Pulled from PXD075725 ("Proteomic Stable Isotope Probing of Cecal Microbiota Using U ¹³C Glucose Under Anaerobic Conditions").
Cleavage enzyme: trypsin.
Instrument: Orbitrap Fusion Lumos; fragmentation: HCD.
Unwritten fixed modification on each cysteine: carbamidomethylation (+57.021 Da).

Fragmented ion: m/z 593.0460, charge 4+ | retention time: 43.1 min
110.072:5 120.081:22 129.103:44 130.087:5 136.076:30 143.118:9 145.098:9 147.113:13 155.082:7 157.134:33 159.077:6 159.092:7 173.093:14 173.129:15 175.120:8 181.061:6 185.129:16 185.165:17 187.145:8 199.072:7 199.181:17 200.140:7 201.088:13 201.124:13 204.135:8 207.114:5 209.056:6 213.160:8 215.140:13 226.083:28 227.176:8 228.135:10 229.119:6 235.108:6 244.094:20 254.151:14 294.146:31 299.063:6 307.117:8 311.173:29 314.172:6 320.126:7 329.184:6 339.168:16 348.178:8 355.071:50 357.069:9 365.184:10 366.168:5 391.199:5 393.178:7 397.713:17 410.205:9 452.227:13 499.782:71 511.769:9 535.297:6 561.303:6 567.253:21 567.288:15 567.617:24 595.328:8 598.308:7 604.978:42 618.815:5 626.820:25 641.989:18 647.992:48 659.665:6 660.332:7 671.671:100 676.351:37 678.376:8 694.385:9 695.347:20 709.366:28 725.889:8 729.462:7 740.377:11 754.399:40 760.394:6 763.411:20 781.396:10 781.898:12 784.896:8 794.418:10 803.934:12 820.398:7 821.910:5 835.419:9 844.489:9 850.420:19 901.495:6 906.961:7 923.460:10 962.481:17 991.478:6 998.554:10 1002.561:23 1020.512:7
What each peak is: y1 (175.120); y4 (452.227); y5 (567.253); y6 (695.347); y6(2+) (348.178); y7 (794.418); y7(2+) (397.713); y8 (923.460); y9(2+) (511.769); y10(2+) (561.303); y11(2+) (618.815); y13(2+) (740.377); y14(2+) (821.910); y15(2+) (850.420); y16(2+) (906.961); y16(3+) (604.978); y17(3+) (647.992); y18(3+) (671.671); y19(3+) (709.366); b2 (244.094); y17-H2O(2+) (962.481); b2-H2O (226.083); b3-H2O (339.168); b4-H2O (410.205); a3 (329.184); IAE internal (314.172); Y immonium (136.076)
Putative peptide: ENIAELGYKDDVVEVKDGYGR [99%]
PTMs: none
Calculated monoisotopic mass: 2368.1547 Da
Precursor mass error: +0.1 ppm
Backbone bonds with an ion: 16 of 20
Observed mass: 2368.155 Da